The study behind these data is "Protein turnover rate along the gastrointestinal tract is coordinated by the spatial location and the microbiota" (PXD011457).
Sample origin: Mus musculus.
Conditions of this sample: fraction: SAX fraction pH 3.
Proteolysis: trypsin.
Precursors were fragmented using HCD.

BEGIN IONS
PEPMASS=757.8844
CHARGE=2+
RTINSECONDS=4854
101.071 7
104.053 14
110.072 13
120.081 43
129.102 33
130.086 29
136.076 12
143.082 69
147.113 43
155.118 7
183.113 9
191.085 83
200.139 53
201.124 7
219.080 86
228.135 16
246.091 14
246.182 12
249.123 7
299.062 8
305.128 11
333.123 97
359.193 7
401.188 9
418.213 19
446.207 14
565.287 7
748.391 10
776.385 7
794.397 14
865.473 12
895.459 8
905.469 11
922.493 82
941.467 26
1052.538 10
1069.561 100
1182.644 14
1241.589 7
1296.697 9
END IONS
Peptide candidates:
* SMNIFGGFRQMVK [very strong, 99%]
Molecular formula: C67H107N19O17S2; Theoretical neutral mass: 1513.7534 Da; Mass error: +0.6 ppm; Share of listed intensity explained: 78%; Backbone bonds with an ion: 7 of 12; Species: Mus musculus; Observed mass: 1513.754 Da; Residues whose order the peaks leave open: S1-M2, G7-M11
Matched peaks: imm Q 101.071; imm M 104.053; imm F 120.081; y1-H2O 129.102; y1-NH3 130.086; y1 147.113; a2 191.085; internal NI-CO 200.139; b2 219.080; internal NI 228.135; internal MN 246.091; y2 246.182; a3 305.128; b3 333.123; a4 418.213; b4 446.207; y7 865.473; y8-NH3 905.469; y8 922.493; y9-NH3 1052.538; y9 1069.561; y10 1182.644; y11 1296.697